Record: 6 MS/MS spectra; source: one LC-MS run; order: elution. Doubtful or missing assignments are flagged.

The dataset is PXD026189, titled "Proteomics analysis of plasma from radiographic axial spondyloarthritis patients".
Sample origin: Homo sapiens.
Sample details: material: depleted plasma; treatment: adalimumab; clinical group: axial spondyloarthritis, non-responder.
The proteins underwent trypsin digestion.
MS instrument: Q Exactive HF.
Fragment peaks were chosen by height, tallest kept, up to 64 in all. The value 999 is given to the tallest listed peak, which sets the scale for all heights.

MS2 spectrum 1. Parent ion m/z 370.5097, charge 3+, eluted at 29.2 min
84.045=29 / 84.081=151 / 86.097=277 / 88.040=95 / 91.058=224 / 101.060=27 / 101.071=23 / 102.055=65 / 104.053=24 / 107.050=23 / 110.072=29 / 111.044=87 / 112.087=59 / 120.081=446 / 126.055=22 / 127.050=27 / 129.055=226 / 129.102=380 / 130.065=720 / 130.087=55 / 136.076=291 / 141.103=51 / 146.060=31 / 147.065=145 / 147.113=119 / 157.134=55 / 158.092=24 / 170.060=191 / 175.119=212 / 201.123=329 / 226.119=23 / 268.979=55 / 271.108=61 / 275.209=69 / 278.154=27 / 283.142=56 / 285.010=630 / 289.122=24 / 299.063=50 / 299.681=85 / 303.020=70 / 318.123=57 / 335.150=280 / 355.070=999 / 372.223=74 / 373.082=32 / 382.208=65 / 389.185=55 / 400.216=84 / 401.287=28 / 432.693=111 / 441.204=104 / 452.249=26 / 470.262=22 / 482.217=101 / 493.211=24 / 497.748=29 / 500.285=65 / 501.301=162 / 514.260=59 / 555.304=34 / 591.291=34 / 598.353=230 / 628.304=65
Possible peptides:
1. DLRENFC[Carbamidomethyl]R, 99%
Mods: carbamidomethylation on C7 | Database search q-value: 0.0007 | Residues whose order the peaks leave open: R3-E4
What each peak is: {"120.08": "immonium F", "201.12": "a2", "335.15": "y2", "86.10": "immonium L/I", "175.12": "y1", "432.69": "y6-NH3^2", "441.20": "y6^2", "482.22": "y3", "88.04": "a1", "628.30": "b5", "102.06": "immonium E", "514.26": "b4", "112.09": "immonium R-NH3", "318.12": "y2-NH3", "497.75": "y7^2", "84.05": "immonium E-H2O", "158.09": "y1-NH3"}

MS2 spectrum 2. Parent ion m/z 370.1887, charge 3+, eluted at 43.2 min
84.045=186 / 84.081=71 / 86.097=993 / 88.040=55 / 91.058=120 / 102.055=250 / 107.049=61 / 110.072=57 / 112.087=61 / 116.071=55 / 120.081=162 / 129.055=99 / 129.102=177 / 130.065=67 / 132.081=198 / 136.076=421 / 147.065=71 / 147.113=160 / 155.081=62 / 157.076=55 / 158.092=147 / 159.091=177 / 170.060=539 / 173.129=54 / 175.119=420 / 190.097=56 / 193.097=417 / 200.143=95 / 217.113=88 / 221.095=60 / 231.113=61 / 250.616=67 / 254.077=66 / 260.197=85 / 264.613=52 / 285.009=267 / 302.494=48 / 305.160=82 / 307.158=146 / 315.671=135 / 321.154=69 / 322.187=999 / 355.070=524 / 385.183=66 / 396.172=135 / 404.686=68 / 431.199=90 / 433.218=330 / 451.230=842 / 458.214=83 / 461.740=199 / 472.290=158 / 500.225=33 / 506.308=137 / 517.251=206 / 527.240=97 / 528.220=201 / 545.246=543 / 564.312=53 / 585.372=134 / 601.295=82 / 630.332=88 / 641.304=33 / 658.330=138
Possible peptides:
1. WRDSLEFR, 99%
Mods: none | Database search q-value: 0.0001 | From protein: Alpha-1-antichymotrypsin (SERPINA3, P01011) | Organism: Homo sapiens | Residues whose order the peaks leave open: R2-D3
What each peak is: {"322.19": "y2", "86.10": "immonium L/I", "451.23": "y3", "545.25": "b4", "175.12": "y1", "433.22": "y3-H2O", "102.06": "immonium E", "517.25": "a4", "528.22": "b4-NH3", "461.74": "y7^2", "84.05": "immonium E-H2O", "159.09": "immonium W", "120.08": "immonium F", "158.09": "y1-NH3", "658.33": "b5", "527.24": "b4-H2O", "217.11": "y3-H2O^2", "630.33": "a5", "458.21": "b3", "305.16": "y2-NH3", "321.15": "b5-NH3^2", "385.18": "b6-H2O^2", "112.09": "immonium R-NH3", "221.10": "b3-NH3^2", "88.04": "immonium D", "564.31": "y4", "264.61": "b4-NH3^2", "641.30": "b5-NH3"}

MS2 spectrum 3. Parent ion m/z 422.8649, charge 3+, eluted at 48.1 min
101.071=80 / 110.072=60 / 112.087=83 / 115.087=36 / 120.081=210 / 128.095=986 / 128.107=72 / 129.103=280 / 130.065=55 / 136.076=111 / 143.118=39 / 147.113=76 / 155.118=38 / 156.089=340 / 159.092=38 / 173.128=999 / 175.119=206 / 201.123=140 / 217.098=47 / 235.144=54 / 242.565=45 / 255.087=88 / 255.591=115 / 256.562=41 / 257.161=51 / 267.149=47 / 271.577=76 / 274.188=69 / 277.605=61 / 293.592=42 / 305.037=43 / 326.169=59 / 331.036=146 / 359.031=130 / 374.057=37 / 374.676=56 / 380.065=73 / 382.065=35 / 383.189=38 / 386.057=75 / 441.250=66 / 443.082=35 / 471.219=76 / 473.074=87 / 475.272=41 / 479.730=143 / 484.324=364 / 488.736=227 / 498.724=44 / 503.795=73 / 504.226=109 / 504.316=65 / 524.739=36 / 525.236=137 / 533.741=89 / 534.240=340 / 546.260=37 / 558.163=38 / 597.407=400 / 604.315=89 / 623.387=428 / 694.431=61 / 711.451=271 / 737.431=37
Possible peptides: unassigned

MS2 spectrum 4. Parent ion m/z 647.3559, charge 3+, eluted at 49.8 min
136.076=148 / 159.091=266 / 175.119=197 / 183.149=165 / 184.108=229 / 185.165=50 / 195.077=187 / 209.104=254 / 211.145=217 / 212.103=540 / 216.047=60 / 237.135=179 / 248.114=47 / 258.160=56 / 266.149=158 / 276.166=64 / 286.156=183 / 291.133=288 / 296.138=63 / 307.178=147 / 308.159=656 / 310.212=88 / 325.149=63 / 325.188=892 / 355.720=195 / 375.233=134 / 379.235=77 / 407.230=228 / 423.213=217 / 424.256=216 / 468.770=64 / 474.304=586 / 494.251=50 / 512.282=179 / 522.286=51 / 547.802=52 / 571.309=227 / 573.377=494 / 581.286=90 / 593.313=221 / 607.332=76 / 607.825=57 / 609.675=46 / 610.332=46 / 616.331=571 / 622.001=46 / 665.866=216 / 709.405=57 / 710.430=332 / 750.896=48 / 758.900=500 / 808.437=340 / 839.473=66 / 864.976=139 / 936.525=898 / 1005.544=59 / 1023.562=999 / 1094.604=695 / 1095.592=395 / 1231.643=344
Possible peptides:
1. NPLVWVHASPEHVVVTR, 99%
Mods: none | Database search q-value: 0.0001 | From protein: Inter-alpha-trypsin inhibitor heavy chain H4 (ITIH4, Q14624) | Organism: Homo sapiens | Residues whose order the peaks leave open: N1-P2
What each peak is: {"1023.56": "y9", "936.53": "y8", "325.19": "b3", "1094.60": "y10", "308.16": "b3-NH3", "474.30": "y4", "616.33": "y11^2", "212.10": "b2", "758.90": "y13^2", "573.38": "y5", "1231.64": "y11", "808.44": "y14^2", "710.43": "y6", "159.09": "immonium W", "209.10": "int(HA)", "184.11": "a2", "407.23": "b4-NH3", "593.31": "b5-NH3", "211.15": "int(PL)", "423.21": "int(WVH)", "665.87": "y12^2", "424.26": "b4", "175.12": "y1", "355.72": "y6^2", "195.08": "b2-NH3", "286.16": "int(VW)", "237.14": "int(VH)", "512.28": "y9^2", "183.15": "int(PL-CO)", "307.18": "b3-H2O", "864.98": "y15^2", "375.23": "y3", "310.21": "int(PLV)", "607.33": "y11-H2O^2", "839.47": "y7", "468.77": "y8^2", "276.17": "y2", "296.14": "int(HAS)", "1005.54": "y9-H2O", "607.83": "y11-NH3^2", "709.41": "b6", "258.16": "y2-H2O", "547.80": "y10^2", "522.29": "int(VWVH)", "494.25": "b9-NH3^2", "610.33": "b5"}

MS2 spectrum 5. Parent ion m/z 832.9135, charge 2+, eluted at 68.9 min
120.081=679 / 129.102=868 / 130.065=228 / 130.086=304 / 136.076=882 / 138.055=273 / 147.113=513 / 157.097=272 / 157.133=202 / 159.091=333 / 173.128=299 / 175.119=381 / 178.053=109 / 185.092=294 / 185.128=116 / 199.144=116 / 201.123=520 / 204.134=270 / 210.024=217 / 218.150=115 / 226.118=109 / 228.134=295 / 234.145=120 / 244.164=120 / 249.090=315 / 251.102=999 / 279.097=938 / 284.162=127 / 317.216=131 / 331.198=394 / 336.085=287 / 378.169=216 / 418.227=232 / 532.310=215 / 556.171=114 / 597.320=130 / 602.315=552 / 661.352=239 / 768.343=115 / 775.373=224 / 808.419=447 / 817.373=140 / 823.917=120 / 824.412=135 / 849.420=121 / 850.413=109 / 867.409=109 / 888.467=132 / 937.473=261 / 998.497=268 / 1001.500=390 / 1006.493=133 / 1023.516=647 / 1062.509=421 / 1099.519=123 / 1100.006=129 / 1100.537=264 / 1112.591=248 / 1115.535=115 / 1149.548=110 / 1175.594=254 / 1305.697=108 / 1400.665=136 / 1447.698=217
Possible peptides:
1. TM[Oxidation]LQIGVMPM[Oxidation]LNER, 85%
Mods: oxidation on M2 and oxidation on M10 | From protein: Phospholipid transfer protein (PLTP, P55058) | Organism: Homo sapiens | Residues whose order the peaks leave open: T1-M2, L3-Q4, G6-M8, P9-E13
What each peak is: {"1062.51": "y9", "175.12": "y1", "249.09": "b2", "185.09": "b2-CH4SO", "1175.59": "y10", "775.37": "y6"}

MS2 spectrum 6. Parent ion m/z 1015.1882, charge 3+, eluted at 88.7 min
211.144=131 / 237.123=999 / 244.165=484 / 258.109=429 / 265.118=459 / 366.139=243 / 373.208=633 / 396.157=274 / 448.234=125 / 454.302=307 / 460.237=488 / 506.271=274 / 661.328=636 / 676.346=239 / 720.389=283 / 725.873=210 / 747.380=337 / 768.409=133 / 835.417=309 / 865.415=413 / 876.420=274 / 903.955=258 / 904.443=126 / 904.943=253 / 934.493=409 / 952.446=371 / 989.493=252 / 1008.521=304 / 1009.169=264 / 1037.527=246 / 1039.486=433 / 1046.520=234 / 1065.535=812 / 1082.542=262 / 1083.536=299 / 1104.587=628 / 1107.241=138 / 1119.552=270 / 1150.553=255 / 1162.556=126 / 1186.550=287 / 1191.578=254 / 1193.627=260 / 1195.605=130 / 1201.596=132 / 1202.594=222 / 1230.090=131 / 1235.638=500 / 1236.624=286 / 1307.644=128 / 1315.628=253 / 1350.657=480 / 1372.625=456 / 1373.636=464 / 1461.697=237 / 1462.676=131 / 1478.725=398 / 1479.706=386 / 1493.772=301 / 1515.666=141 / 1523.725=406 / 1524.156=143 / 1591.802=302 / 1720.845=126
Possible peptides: no confident match